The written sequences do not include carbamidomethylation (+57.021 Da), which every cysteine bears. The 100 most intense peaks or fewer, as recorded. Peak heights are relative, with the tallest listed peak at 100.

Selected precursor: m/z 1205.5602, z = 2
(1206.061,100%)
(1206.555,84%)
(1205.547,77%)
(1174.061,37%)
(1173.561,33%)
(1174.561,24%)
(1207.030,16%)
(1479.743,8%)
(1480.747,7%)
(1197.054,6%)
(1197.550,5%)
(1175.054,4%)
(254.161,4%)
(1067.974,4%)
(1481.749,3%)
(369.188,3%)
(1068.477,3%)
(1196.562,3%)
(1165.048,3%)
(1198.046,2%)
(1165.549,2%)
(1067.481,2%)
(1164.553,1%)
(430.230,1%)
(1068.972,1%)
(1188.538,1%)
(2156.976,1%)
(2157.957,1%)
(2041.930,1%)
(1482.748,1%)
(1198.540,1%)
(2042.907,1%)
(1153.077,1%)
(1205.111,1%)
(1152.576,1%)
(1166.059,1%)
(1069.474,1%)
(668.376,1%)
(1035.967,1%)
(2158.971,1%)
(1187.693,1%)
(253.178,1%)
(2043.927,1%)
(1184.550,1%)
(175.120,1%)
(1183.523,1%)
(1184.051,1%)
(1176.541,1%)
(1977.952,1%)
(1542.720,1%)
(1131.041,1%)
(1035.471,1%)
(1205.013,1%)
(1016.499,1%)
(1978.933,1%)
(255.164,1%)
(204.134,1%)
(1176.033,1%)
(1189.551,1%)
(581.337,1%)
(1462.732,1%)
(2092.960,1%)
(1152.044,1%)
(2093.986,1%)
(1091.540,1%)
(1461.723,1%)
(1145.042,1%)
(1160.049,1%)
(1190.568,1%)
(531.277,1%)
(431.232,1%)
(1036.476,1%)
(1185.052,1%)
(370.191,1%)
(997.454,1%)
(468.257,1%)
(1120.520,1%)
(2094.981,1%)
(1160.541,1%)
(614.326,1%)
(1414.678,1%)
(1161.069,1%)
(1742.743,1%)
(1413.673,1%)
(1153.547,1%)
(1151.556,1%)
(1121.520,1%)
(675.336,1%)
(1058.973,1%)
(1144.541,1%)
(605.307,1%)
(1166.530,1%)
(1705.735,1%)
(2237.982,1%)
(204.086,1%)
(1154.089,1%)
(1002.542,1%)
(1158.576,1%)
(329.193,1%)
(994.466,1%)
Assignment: RPDVISPGGNAYGEEM(ox)TATCLR (fairly high)
Modifications: oxidation on M16; Elemental formula: C99H160N30O36S2; Calculated monoisotopic mass: 2409.1053 Da; Matched intensity: 28%; Cleavages seen: 9 of 21; Observed mass: 2409.106 Da
Peak labels:
y1	175.120
b2	254.161
b2 13C	255.164
b3	369.188
b3 13C	370.191
b4	468.257
y4-H2O	531.277
b5	581.337
b12-H2O++	605.307
b6	668.376
y8	997.454
precursor-CH4SO++	1173.561
precursor-CH4SO++ 13C	1174.061
precursor-CH4SO++ 13C2	1174.561
precursor-CH4SO++ 13C3	1175.054
y10	1183.523
precursor-H2O++	1196.562
precursor-NH3++	1197.054
precursor-NH3++ 13C	1197.550
precursor-NH3++ 13C2	1198.046
precursor-NH3++ 13C3	1198.540
b14	1413.673
b14 13C	1414.678
b15	1542.720
y16	1742.743
y19	2041.930
y20-CH4SO	2092.960
y20	2156.976

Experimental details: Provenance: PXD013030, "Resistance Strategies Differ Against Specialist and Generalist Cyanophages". Experimental condition: organism: Synechococcus; treatment: cyanophage infection. Proteins were proteolysed with trypsin. The peptide ions were fragmented by HCD; the mass spectrometer was Q Exactive.